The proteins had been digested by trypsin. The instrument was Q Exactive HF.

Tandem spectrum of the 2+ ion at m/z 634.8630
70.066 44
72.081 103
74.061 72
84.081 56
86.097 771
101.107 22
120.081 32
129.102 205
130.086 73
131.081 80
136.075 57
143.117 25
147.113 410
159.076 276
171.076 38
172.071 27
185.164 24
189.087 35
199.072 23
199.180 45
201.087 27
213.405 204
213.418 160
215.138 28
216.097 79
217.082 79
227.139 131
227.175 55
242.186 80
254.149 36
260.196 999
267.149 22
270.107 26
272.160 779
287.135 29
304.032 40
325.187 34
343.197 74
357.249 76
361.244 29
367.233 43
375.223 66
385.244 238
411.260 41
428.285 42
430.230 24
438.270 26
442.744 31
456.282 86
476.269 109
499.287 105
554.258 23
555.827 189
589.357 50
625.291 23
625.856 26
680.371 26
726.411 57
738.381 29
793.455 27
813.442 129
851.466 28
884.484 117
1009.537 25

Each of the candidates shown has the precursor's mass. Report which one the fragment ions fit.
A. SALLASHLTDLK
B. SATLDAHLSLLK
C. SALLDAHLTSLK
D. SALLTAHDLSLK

Answer: A, SALLASHLTDLK.

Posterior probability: 99%
Annotated peaks:
y(1)	147.113
y(2)	260.196
y(3)	375.223
y(4)	476.269
y(5)	589.357
y(6)	726.411
y(7)	813.442
y(8)	884.484
y(8)++	442.744
y(9)++	499.287
y(10)++	555.827
b(2)	159.076
b(3)	272.160
b(4)	385.244
b(5)	456.282
b(7)	680.371
b(8)	793.455
b(10)	1009.537
y(1)-H2O	129.102
y(1)-NH3	130.086
y(2)-H2O	242.186
b(3)-H2O	254.149
b(4)-H2O	367.233
b(5)-H2O	438.270
a(2)	131.081
a(4)	357.249
a(5)	428.285
p-H2O++	625.856
TD-CO internal	189.087
TD-H2O internal	199.072
LL-CO internal	199.180
LT internal	215.138
TD internal	217.082
LL internal	227.175
Imm-T	74.061
Imm-K-NH3	84.081
Imm-L/I	86.097
Imm-K	101.107